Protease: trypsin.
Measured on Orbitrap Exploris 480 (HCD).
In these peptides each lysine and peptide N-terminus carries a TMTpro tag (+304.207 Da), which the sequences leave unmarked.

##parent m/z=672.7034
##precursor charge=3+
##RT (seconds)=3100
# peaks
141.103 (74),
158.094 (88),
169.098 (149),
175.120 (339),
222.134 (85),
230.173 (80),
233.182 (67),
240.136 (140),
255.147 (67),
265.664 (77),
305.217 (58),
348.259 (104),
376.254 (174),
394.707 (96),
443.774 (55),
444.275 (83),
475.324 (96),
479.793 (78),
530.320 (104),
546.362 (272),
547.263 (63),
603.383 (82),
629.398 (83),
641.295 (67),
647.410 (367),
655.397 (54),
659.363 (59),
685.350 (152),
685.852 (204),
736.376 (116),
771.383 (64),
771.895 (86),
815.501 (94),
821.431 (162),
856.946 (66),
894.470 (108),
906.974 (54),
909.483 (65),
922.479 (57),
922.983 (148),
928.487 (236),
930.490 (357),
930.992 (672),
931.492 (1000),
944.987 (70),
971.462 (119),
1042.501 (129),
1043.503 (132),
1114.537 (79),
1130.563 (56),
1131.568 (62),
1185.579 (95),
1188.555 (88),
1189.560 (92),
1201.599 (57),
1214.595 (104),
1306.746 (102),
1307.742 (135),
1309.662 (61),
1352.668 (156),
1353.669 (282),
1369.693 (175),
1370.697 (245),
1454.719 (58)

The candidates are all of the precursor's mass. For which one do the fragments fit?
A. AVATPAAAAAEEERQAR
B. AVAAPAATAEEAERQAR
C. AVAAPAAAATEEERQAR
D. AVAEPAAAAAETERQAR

A, i.e. AVATPAAAAAEEERQAR.

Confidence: 99%
Fragment ions: 647.41: b4, 175.12: y1, 546.36: b3, 1370.70: y13 M+1, 685.85: y13 2+ M+1, 1369.69: y13, 376.25: b1, 1352.67: y13-NH3, 685.35: y13 2+, 240.14: int. PAA, 1043.50: y9-NH3 M+1, 1042.50: y9-NH3, 971.46: y8-NH3, 348.26: a1, 530.32: y4, 394.71: y6 2+, 475.32: b2, 815.50: b6, 158.09: y1-NH3, 629.40: b4-H2O, 265.66: y4 2+, 1131.57: y10 M+1, 659.36: y5, 305.22: intact tag, 1201.60: y11, 1130.56: y10